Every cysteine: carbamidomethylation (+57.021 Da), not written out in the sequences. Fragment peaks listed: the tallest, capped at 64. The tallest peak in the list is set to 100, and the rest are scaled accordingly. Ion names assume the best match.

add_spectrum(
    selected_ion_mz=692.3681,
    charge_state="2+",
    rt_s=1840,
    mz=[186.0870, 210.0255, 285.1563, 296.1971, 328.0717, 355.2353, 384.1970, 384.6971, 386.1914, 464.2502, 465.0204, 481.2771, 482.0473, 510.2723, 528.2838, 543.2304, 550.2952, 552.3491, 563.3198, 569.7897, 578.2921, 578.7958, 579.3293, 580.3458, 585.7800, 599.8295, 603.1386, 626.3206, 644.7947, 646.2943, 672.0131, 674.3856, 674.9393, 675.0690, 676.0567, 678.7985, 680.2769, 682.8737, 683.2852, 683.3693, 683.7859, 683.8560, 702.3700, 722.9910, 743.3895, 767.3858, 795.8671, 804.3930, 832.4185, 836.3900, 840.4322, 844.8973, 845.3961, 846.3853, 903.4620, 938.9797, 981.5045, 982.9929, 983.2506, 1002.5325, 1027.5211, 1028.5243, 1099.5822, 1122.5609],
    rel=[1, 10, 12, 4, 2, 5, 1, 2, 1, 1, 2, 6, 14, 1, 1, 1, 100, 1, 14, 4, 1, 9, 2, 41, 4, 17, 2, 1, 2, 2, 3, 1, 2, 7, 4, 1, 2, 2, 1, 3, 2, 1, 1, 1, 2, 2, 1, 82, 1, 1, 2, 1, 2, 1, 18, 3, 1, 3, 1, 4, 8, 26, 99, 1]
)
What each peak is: y8 = 804.3930 | y9 +V = 903.4620 | y10 +V = 1002.5325 | y11 +P = 1099.5822 | y11^2 = 550.2952 | y12^2 +V = 599.8295 | b2 +AN = 186.0870 | b3 +V = 285.1563 | b5 +PV = 481.2771 | b6 +V = 580.3458 | b5-17 = 464.2502 | b6-17 = 563.3198 | a6 = 552.3491 | p-18^2 = 683.3693 | p-17^2 = 683.8560 | internal VPV = 296.1971
Interpretation: ANVPVVPGSDGLMK
Match confidence: strong
PTMs: none
Elemental formula: C60H102N16O19S
Error: -0.8 ppm
Explained intensity: 73%
Bond coverage: 5 of 13
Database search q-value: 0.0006
Observed mass: 1382.722 Da
Residues the ladder does not order: A1-N2, P7-K14

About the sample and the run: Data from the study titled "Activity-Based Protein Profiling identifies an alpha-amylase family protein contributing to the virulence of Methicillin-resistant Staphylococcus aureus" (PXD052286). The sample originates from Staphylococcus aureus. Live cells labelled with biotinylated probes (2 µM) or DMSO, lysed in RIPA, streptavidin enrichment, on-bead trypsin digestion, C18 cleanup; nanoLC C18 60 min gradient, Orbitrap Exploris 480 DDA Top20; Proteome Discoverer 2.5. Recorded for this sample: strain: USA300 JE2; material: cells; medium: tryptic soy agar with 100 mM MgCl2; time: 24 h growth; extract: streptavidin enrichment of probe-labelled proteins. Digest: trypsin. Ion dissociation was performed by CID.